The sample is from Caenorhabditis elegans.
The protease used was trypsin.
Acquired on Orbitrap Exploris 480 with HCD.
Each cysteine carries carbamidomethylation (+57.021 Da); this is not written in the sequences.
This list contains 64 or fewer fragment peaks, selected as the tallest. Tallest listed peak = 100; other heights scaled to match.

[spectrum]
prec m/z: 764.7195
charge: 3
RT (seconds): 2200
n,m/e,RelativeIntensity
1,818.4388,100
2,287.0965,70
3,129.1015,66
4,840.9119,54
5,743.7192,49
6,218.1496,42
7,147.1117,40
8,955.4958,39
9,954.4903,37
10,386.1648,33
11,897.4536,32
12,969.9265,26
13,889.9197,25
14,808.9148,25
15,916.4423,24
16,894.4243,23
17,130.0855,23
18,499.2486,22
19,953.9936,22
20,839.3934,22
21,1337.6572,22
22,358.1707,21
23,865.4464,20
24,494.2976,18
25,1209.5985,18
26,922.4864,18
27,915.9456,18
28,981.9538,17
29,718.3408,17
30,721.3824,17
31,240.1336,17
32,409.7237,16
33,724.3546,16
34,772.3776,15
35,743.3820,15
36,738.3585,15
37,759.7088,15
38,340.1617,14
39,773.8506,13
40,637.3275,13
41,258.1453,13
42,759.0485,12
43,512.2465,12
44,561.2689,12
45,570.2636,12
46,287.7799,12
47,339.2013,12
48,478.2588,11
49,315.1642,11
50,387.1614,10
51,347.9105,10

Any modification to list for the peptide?
Yes, the peptide is modified: oxidation on M9.

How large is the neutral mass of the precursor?
Multiplying (m/z − 1.00728) by 3 gives a neutral mass of 2291.137 Da.

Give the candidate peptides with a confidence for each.
1. DGNVLLHEM(+15.99)AIQHPTASMIAK (high, 99%)

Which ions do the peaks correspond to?
147.11  y1
218.15  y2
721.38  y7
818.44  y8
409.72  y8++
955.50  y9
478.26  y9++
772.38  y14++
840.91  y15++
897.45  y16++
953.99  y17++
287.10  b3
386.16  b4
499.25  b5
1209.60  b11
1337.66  b12
915.95  b17++
129.10  y1-H2O
130.09  y1-NH3
808.91  y15-CH4SO++
865.45  y16-CH4SO++
358.17  a4
743.38  prec-CH4SO+++
759.05  prec-NH3+++
916.44  b17++ 13C
954.49  y17++ 13C